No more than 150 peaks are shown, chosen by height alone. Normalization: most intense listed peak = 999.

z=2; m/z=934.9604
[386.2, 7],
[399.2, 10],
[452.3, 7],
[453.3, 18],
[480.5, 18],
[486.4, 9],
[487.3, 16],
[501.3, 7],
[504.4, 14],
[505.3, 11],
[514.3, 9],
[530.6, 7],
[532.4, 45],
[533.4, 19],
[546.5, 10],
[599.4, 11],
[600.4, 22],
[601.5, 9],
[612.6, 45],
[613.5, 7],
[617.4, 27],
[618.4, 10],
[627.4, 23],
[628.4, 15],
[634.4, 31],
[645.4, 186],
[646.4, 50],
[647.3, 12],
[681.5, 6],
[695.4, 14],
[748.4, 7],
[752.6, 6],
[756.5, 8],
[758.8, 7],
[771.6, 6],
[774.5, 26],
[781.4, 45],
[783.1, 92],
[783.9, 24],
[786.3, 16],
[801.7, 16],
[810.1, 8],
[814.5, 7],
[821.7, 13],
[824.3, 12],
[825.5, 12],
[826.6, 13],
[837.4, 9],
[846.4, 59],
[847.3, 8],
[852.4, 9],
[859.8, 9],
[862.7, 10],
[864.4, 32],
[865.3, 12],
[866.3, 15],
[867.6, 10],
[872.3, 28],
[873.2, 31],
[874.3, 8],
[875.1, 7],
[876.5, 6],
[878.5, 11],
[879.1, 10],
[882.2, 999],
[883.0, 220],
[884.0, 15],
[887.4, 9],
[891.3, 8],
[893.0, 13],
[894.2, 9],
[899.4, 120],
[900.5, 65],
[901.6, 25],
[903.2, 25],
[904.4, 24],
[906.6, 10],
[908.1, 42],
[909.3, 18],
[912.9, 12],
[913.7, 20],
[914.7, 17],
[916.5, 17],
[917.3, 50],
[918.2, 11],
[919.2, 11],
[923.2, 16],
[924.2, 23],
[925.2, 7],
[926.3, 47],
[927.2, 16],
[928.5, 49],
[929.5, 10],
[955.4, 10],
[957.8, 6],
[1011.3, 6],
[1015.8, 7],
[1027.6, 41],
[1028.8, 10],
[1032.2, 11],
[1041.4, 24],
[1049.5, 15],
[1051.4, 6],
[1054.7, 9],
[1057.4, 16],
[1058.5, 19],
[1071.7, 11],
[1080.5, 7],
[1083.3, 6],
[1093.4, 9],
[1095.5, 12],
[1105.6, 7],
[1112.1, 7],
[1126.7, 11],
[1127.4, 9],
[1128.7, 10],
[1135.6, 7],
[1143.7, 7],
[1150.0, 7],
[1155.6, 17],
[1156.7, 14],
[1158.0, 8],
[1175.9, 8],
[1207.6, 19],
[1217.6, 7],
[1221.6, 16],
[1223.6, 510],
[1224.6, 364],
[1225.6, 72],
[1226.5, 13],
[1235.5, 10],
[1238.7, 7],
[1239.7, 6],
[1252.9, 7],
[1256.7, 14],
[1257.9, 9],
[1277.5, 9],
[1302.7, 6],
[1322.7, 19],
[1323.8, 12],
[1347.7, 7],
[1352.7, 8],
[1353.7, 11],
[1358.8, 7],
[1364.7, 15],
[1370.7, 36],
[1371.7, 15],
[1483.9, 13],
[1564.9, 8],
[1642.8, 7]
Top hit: ASNLLNTQVFFENDTR (0.90)
PTMs: none; Chemical formula: C81H125N23O28; Calculated monoisotopic mass: 1867.9064 Da; Error: -0.1 ppm; Explained intensity: 9%; Bonds covered: 6 of 15; Order not fixed by the main ion series: S2-L5, N6-Q8, E12-R16
Fragment matches:
y(5)-NH3 617.4
y(5)-NH3 iso1 618.4
y(5) 634.4
y(6) 781.4
y(15)++ 899.4
parent-H2O++ 926.3
y(7) 928.5
y(7) iso1 929.5
y(8) 1027.6
y(8) iso1 1028.8
y(11) 1370.7
y(11) iso1 1371.7

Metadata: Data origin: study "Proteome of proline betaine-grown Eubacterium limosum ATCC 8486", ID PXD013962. The material is from Eubacterium limosum. Sample conditions: strain: ATCC 8486; material: cells; medium: defined medium with 50 mM proline betaine; treatment: growth substrate proline betaine. The protease used was trypsin. Analysis was carried out on Orbitrap Fusion. The fragment scans are low resolution (about ±0.5 m/z).